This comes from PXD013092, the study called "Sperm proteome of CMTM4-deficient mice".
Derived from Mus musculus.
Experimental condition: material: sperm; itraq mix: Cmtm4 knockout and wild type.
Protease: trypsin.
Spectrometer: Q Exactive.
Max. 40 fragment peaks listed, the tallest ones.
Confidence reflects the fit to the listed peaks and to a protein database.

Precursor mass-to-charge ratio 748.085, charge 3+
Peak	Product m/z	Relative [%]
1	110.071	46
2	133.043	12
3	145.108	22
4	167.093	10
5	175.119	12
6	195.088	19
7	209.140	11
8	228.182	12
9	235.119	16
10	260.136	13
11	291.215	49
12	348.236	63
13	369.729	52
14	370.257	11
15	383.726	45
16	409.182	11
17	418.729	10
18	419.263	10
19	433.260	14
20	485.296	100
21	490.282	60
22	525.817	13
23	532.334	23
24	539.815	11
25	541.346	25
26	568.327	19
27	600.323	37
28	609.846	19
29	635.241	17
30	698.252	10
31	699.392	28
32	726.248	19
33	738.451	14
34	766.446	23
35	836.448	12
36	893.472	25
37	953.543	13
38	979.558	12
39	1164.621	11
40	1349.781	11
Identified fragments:
  110.071 imm(H)
  145.108 whole tag
  167.093 int. GH-CO
  195.088 int. GH
  235.119 int. PH
  260.136 b1
  291.215 y1
  348.236 y2
  370.257 int. K[iTRAQ4plex]P
  383.726 b4++
  409.182 int. GHVD
  418.729 y6++
  433.260 b5++
  485.296 y3
  490.282 b6++
  532.334 b2
  539.815 b7++
  568.327 b8++
  600.323 y4
  609.846 b9-H2O++
  699.392 y5
  738.451 a4
  766.446 b4
  836.448 y6
  893.472 y7
  979.558 b6
  1164.621 y10
  1349.781 b10
ID: [iTRAQ4plex]-DK[iTRAQ4plex]PHVNVGTIGHVDHGK[iTRAQ4plex] (very high)
Chemical formula: C90[13C]9H160N29[15N]3O27
Explained intensity: 78%
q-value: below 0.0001
Species: Mus musculus